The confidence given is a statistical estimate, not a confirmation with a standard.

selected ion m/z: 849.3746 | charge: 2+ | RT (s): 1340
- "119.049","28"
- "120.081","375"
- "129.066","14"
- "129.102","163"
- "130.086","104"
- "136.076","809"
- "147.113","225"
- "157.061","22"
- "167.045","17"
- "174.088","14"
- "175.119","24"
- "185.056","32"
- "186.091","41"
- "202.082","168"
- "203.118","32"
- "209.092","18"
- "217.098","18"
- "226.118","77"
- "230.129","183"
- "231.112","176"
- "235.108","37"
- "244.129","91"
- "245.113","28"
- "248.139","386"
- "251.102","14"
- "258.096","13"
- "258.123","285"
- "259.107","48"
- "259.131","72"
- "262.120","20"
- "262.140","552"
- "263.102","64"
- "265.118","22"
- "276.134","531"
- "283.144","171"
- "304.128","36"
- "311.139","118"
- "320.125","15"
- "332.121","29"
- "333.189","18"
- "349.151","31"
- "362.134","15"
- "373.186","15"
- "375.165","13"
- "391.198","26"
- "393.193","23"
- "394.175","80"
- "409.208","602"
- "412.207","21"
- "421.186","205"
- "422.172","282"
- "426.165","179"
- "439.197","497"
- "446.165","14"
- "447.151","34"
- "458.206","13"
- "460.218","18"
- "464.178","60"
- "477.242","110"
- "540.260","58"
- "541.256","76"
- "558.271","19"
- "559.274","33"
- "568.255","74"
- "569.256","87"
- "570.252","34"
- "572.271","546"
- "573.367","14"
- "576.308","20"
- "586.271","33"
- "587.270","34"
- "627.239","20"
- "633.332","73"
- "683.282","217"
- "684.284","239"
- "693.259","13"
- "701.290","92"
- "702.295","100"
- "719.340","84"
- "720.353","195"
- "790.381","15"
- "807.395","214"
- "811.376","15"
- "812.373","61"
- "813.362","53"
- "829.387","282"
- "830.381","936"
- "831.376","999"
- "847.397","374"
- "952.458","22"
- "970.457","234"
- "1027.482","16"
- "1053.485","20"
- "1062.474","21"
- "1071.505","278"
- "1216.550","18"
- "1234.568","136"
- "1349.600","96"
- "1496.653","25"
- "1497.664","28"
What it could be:
* SNFDYTYSSGVGSGTR - 99%
Calculated mass: 1696.7329 Da; Share of listed intensity explained: 24%; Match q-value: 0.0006; Protein: Larval serum protein 1 gamma chain (Lsp1gamma, P11997); Location: 699-714; Organism: Drosophila melanogaster; Peptide ends: one end was not made by the enzyme; Residues the ladder does not order: S1-N2, G12-S13, G14-T15
Marked peaks: 120.081 = immonium F; 136.076 = immonium Y; 174.088 = a2; 175.119 = y1; 185.056 = b2-NH3; 202.082 = b2; 226.118 = int(SGV-H2O); 244.129 = int(SGV); 332.121 = b3-NH3; 333.189 = y3; 349.151 = b3; 426.165 = int(FDY); 446.165 = b4-H2O; 447.151 = b4-NH3; 460.218 = y5-NH3; 464.178 = b4; 477.242 = y5; 576.308 = y6; 627.239 = b5; 633.332 = y7; 807.395 = y9; 970.457 = y10; 1071.505 = y11; 1216.550 = y12-H2O; 1234.568 = y12; 1349.600 = y13; 1496.653 = y14; 1497.664 = y14 isotope

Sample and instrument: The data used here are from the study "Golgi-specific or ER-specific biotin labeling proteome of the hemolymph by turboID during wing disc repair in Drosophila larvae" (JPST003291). The sample is from Drosophila melanogaster. Recorded for this sample: material: larval hemolymph; genotype: fat body Mgat2-V5-TurboID (Golgi-targeted); treatment: wing disc ablation. Digestion of the proteins employed trypsin. Fragment spectra were generated by HCD and measured on Q Exactive.